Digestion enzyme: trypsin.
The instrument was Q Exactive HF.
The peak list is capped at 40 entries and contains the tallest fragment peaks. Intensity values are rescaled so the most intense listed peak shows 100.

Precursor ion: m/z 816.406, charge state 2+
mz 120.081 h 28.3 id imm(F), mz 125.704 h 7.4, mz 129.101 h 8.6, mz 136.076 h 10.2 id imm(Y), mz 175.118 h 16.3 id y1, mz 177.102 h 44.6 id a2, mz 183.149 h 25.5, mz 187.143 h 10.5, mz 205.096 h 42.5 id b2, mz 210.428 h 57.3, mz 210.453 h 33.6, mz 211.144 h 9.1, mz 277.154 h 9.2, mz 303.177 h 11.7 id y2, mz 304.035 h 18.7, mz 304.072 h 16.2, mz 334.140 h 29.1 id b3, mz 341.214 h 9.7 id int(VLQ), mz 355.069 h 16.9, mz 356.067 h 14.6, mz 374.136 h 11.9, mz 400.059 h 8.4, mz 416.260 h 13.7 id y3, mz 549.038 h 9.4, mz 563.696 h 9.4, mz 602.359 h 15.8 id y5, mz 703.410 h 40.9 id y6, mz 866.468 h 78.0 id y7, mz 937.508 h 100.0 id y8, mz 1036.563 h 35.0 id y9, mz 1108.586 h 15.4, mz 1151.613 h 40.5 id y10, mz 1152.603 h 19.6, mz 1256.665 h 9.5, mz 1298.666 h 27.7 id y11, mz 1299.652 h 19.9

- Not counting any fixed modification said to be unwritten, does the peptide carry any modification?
  The answer is no.

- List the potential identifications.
  GFEFDVAYTSVLQR 99%

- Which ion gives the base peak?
  Ion: y8. m/z: 937.508. Corresponds to the last 8 residues (AYTSVLQR), charge 1+.

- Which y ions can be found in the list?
  y1, y2, y3, y5, y6, y7, y8, y9, y10 and y11.

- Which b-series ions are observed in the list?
  b2 and b3.